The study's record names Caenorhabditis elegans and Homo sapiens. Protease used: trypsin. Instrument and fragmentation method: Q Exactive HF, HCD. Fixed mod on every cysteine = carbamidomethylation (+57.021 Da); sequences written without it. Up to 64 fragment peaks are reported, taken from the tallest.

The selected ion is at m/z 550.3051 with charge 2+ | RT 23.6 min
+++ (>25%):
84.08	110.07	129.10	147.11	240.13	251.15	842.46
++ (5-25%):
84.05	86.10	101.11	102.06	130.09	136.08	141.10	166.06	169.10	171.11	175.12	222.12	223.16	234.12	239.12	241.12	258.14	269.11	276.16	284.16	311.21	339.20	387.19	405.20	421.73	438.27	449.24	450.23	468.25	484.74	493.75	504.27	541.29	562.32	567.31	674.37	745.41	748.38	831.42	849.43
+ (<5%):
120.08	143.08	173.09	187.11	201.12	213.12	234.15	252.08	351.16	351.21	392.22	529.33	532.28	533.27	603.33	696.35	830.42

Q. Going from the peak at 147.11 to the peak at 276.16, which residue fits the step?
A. The peaks are 129.05 apart, matching glutamate (E) with residue mass 129.04.

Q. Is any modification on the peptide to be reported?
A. No, none to report.

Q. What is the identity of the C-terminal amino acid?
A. Lysine (K).

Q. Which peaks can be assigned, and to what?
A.
147.11	y1
276.16	y2
405.20	y3
504.27	y4
603.33	y5
674.37	y6
745.41	y7
842.46	y8
421.73	y8 2+
258.14	b2
129.10	y1-H2O
130.09	y1-NH3
387.19	y3-H2O
240.13	b2-H2O
241.12	b2-NH3
339.20	b7-H2O 2+
468.25	b9-H2O 2+
101.11	a1
438.27	int PAAVV
567.31	int PAAVVE
84.05	immonium E-H2O
84.08	immonium K-NH3
102.06	immonium E

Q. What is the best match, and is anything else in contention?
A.
1) KEPAAVVEEK [firm, 99%]

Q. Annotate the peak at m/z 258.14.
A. m/z 258.14, ion b2, the first 2 residues (KE), charge 1+.

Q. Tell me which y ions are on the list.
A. y1, y2, y3, y4, y5, y6, y7 and y8.